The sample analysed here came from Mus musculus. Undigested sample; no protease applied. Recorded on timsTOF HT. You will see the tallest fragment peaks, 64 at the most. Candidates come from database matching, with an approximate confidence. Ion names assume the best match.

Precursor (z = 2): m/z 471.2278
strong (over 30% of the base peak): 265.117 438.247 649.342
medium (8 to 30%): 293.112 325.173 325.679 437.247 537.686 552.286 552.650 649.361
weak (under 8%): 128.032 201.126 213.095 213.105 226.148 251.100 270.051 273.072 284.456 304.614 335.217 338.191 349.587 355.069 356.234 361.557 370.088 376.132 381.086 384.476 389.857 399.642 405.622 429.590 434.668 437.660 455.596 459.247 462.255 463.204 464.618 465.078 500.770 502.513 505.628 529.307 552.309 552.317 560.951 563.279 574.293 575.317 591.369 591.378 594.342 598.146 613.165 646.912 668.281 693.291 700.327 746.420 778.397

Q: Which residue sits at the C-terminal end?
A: Residue: glycine (G).

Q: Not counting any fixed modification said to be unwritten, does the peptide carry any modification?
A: No, none.

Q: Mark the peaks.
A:
| m/z | ion |
|---|---|
| 213.095 | y2+ |
| 265.117 | a2+ |
| 293.112 | b2+ |
| 325.173 | y6++ |
| 437.247 | PNPK internal |
| 438.247 | y4+ |
| 552.286 | y5+ |
| 649.342 | y6+ |
| 778.397 | y7+ |

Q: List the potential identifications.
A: YEPNPKHG, probability 99%

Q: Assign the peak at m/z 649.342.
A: m/z 649.342, ion y6+, the last 6 residues (PNPKHG), charge 1+.

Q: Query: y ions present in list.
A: y2, y4, y5, y6 and y7.

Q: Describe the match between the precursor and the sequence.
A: The m/z calculates to 471.2274, so the error is +0.8 ppm.

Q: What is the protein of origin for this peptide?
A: SPARC-like protein 1 (Sparcl1, P70663), residues 525 to 532.